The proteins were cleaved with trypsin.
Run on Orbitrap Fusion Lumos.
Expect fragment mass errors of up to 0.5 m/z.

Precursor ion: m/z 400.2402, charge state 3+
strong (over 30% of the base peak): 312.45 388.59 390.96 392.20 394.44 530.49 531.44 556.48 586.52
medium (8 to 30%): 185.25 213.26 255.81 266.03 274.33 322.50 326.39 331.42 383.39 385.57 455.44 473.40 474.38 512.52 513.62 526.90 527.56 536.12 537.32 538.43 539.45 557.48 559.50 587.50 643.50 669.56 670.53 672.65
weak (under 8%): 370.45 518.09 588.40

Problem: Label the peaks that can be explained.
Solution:
- 383.39: y3
- 530.49: y4
- 266.03: y4^2
- 643.50: y5
- 322.50: y5^2
- 455.44: b5
- 556.48: b6
- 669.56: b7
- 526.90: b10^2
- 538.43: b6-18
- 326.39: b7-18^2
- 518.09: b10-18^2
- 370.45: a4
- 394.44: precursor-18^3
- 531.44: y4 isotope
- 539.45: b6-18 isotope
- 557.48: b6 isotope
- 670.53: b7 isotope

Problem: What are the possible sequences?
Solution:
1. RGLAGTIFVHK [98%]